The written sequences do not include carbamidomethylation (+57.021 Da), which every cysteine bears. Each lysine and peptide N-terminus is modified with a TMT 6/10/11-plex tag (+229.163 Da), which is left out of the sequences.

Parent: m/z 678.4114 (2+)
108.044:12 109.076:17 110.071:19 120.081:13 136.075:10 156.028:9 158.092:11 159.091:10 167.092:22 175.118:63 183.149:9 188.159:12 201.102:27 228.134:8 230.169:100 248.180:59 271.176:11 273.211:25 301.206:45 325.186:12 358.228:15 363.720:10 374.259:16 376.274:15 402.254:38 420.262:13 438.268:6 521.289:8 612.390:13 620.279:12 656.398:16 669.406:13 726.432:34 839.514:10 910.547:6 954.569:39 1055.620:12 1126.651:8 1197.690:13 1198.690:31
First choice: ATPINLASAIR, probability 99%
Chemical formula: C57[13C]4H107N16[15N]O17 | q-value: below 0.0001 | Protein: RNA polymerase II elongation factor ELL (Ell, O08856) | Stretches of unproven order: P3-I4, S8-I10
Peak identities: 230.169 -> tag ion; 175.118 -> y1+; 301.206 -> b1+; 954.569 -> y9+; 402.254 -> b2+; 726.432 -> b5+; 273.211 -> a1+; 374.259 -> a2+; 612.390 -> b4+; 669.406 -> prec-H2O++; 325.186 -> internal-PIN; 1055.620 -> y10+; 158.092 -> y1-NH3+; 271.176 -> y2-NH3+; 839.514 -> b6+; 228.134 -> internal-IN; 438.268 -> internal-PINL; 910.547 -> b7+

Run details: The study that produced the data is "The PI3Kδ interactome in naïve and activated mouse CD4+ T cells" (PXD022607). The sample was prepared from Mus musculus. Experimental condition: material: CD4+ T cell blasts; extract: streptavidin affinity purification; mixed: p110δ-AviTag vs control pull-down, unstimulated vs TCR-stimulated. Digestion of the proteins employed trypsin. Precursors were fragmented using HCD; instrument: Q Exactive Plus.